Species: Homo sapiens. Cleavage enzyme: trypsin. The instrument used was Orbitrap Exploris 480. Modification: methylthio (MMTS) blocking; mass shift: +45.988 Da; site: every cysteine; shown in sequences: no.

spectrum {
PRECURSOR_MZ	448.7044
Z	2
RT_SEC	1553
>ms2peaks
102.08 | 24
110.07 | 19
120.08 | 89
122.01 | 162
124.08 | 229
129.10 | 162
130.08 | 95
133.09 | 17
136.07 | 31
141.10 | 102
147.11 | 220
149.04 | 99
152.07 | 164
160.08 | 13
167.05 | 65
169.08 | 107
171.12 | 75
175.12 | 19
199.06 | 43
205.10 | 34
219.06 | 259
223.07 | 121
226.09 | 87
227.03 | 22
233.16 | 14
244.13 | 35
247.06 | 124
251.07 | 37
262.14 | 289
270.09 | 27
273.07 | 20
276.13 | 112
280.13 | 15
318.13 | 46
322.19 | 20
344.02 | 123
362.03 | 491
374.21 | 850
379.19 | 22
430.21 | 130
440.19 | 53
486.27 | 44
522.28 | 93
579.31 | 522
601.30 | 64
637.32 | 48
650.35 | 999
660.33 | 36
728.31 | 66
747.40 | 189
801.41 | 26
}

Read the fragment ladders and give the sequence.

The 2+ precursor ion, m/z 448.7044, has neutral mass 895.394 Da.

y series (read from the C-terminus; start 19.018, water plus a proton):
y1 147.11: +128.09 = K
y2 262.14: +115.03 = D
y? 579.31: +317.17 = an unassigned stretch
y? 650.35: +71.04 = A
y? 747.40: +97.05 = P
Last y -> MH+ (whole peptide): 149.00 = C(+45.99)

Sequence with mass gaps: CPA[317.17]DK.

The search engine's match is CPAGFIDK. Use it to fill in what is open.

317.17 = GFI (calculated 317.174)
Its calculated mass is 895.393 Da, and the precursor gives 895.394.

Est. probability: 0.95
Identified fragments:
y(6) 650.35
y(7) 2+ 374.21
y(5) 579.31
y(2) 262.14
a(2) 219.06
y(1) 147.11
y(7) 747.40
b(2) 247.06
F immonium 120.08
internal PAGFID 601.30
precursor-NH3 2+ 440.19
internal PAGFI 486.27
y(2)-H2O 244.13
internal GF 205.10